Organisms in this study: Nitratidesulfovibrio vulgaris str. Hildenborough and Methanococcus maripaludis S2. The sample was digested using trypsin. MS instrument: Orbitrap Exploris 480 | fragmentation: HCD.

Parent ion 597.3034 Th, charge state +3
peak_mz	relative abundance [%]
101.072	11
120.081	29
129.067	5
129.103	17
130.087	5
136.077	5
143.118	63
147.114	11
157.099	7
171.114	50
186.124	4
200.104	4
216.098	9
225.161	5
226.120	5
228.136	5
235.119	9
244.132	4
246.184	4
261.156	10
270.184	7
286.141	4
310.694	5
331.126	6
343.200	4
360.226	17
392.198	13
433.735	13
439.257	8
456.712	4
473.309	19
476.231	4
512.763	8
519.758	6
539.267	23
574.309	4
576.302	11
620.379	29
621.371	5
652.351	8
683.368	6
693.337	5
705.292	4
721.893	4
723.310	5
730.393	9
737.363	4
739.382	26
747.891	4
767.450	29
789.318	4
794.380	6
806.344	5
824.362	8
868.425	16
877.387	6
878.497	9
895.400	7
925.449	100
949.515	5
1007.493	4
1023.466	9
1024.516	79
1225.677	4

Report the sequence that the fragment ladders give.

For precursor m/z 597.3034 and charge 3+: neutral mass 1788.888 Da.

In the y series, reading runs from the C-terminus and begins at water plus a proton (19.018):
y1 147.114: +128.096 = K
y2 246.184: +99.070 = V
y3 360.226: +114.042 = N
y4 473.309: +113.083 = L/I
y5 620.379: +147.070 = F
y6 767.450: +147.071 = F
y ion 1225.677: +458.227 = an unread stretch
Intact peptide (MH+) less the final y ion: 564.22 = an unread stretch

b ladder from the N-terminus, baseline proton = 1.007:
b2 216.098: +215.091 = maybe N + T, or Q + S; order not shown
b3 331.126: +115.028 = D
b ion 723.310: +392.184 = an unread stretch
b ion 824.362: +101.052 = T
b ion 895.400: +71.038 = A
b ion 1023.466: +128.066 = Q

The complement of y 1225.677 lies 234.10 from b 331.126: maybe A + Y, or F + S, or H + P; order not shown
The complement of y 1225.677 lies 158.08 from b 723.310: maybe A + S, or G + T; order not shown

Together the steps give {215.091}D{234.10}{158.08}TAQFFLNVK, with each open stretch written as its mass. L is written for L/I.

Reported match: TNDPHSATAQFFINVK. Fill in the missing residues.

- TN: calculated 215.091, observed 215.091
- PH: calculated 234.112, observed 234.10
- SA: calculated 158.069, observed 158.08
Total: 1788.879 Da calculated, 1788.888 Da from the precursor.

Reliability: 99%
Peak identities: 147.114 (y1 +K), 246.184 (y2 +V), 360.226 (y3 +N), 473.309 (y4 +I), 620.379 (y5 +F), 310.694 (y5++), 767.450 (y6 +F), 1225.677 (y11), 730.393 (y13++ +PH), 216.098 (b2 +TN), 331.126 (b3 +D), 723.310 (b7), 824.362 (b8 +T), 895.400 (b9 +A), 1023.466 (b10 +Q), 129.103 (y1-H2O), 130.087 (y1-NH3), 343.200 (y3-NH3), 878.497 (y7-NH3), 949.515 (y8-NH3), 721.893 (y13-NH3++), 705.292 (b7-H2O), 806.344 (b8-H2O), 877.387 (b9-H2O), 226.120 (int. ATA-H2O), 244.132 (int. ATA), 101.072 (Imm-Q), 120.081 (Imm-F)